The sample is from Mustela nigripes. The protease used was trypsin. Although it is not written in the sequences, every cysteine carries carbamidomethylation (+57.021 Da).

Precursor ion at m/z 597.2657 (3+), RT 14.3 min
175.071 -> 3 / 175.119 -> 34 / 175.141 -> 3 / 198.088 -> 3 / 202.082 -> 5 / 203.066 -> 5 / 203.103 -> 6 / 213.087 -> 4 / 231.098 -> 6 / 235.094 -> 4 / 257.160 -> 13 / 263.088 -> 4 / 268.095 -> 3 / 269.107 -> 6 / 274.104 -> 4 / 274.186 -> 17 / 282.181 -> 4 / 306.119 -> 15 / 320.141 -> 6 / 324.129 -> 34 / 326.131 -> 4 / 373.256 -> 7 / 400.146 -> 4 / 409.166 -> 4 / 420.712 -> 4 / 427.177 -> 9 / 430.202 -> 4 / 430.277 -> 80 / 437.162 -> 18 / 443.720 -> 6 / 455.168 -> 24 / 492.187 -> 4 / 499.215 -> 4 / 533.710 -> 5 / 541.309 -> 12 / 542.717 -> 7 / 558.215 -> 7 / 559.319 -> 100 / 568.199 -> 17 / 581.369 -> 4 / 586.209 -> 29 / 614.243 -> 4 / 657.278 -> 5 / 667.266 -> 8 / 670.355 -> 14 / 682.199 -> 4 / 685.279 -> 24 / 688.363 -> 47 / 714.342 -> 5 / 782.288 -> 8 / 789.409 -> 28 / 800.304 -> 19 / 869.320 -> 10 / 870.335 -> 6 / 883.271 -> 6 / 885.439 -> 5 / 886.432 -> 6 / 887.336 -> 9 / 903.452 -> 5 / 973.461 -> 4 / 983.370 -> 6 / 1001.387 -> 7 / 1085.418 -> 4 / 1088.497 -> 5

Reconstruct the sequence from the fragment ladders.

For precursor m/z 597.2657 and charge 3+: neutral mass 1788.775 Da.

From a start of water plus a proton (19.018), the y ions read from the C-terminal end:
y1 175.119: +156.101 = R
y2 274.186: +99.067 = V
y3 373.256: +99.070 = V
y4 430.277: +57.021 = G
y5 559.319: +129.042 = E
y6 688.363: +129.044 = E
y7 789.409: +101.046 = T
y8 903.452: +114.043 = N
Subtract the last y ion from the whole peptide (MH+): 886.33 = an open gap

Take a proton (1.007) as the start and read the b series from the N-terminus:
b? 324.129: +323.122 = possibly H + W
b? 455.168: +131.039 = M
b? 586.209: +131.041 = M
b? 685.279: +99.070 = V
b? 800.304: +115.025 = D
b? 887.336: +87.032 = S
b? 1001.387: +114.051 = N

What the steps support is (323.122 Da)MMVDSNTEEGVVR; they leave the rest open.

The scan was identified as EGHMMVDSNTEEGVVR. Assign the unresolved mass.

323.122: EGH, 323.123 by calculation
The peptide's calculated mass is 1788.777 Da.

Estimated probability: 0.99
Annotation: 559.32 y(5), 430.28 y(4), 688.36 y(6), 175.12 y(1), 324.13 b(3), 586.21 b(5), 789.41 y(7), 685.28 b(6), 455.17 b(4), 800.30 b(7), 437.16 b(4)-H2O, 568.20 b(5)-H2O, 274.19 y(2), 306.12 b(3)-H2O, 670.36 y(6)-H2O, 257.16 y(2)-NH3, 541.31 y(5)-H2O, 869.32 b(8)-H2O, 887.34 b(8), 427.18 a(4), 667.27 b(6)-H2O, 782.29 b(7)-H2O, 1001.39 b(9), 542.72 b(10)-H2O++, 373.26 y(3), 558.22 a(5), 886.43 y(8)-NH3, 443.72 y(8)-NH3++, 231.10 internal TE, 269.11 internal HM, 983.37 b(9)-H2O, 203.10 internal TE-CO, 202.08 internal SN, 885.44 y(8)-H2O, 903.45 y(8), 203.07 internal DS, 213.09 internal TE-H2O, 499.22 internal HMMV, 973.46 y(9)-NH3, 400.15 internal HMM, 263.09 internal MM, 492.19 b(9)-H2O++, 235.09 internal MM-CO, 175.07 internal DS-CO